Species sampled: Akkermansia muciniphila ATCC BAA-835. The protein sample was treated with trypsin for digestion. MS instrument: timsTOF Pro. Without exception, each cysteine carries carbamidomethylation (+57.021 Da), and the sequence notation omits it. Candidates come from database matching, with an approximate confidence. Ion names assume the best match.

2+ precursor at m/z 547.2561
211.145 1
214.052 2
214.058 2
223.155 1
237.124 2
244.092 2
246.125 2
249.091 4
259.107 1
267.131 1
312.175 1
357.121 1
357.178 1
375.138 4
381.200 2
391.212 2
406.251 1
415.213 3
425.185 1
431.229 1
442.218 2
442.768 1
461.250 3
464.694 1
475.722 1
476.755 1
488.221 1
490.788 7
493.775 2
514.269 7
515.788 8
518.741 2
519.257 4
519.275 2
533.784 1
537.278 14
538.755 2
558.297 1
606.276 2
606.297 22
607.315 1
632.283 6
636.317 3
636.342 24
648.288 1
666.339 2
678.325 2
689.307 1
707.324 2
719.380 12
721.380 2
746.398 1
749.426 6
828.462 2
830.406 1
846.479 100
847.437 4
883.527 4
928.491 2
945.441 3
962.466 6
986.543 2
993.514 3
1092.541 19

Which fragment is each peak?
519.28 y4+, 606.30 y5+, 719.38 y6+, 847.44 y7+, 962.47 y8+, 375.14 b3+, 488.22 b4+, 415.21 y3-NH3+, 830.41 y7-NH3+, 945.44 y8-NH3+, 357.12 b3-H2O+

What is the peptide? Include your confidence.
MDQLSSWAR
Confidence: near certain
Runners-up: none in contention

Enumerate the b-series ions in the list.
b3 and b4.